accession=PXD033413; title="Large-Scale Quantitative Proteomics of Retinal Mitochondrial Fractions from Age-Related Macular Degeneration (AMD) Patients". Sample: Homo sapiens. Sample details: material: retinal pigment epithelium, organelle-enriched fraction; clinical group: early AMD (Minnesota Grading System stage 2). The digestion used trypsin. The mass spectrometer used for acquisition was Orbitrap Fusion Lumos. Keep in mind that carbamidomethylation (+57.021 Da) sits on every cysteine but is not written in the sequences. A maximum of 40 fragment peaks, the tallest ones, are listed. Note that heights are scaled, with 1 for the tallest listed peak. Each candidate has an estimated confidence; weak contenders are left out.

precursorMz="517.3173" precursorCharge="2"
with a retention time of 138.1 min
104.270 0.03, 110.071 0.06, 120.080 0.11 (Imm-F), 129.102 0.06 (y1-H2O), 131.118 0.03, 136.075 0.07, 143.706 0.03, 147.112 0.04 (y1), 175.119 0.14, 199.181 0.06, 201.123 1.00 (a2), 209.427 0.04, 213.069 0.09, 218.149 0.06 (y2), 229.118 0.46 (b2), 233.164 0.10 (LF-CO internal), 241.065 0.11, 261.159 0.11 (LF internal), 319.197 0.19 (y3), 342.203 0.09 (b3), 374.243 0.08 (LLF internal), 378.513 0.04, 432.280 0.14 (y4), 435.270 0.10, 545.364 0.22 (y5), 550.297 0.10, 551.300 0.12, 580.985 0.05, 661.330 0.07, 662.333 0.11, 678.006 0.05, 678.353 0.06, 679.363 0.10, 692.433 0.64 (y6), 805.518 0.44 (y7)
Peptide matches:
* DLLFILTAK (99%)
Modifications: none | Chemical formula: C50H84N10O13 | Calculated mass: 1032.6219 Da | Bond coverage: 7 of 8 | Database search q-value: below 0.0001 | Species: Homo sapiens | Precursor neutral mass: 1032.620 Da | Residues the ladder does not order: D1-L2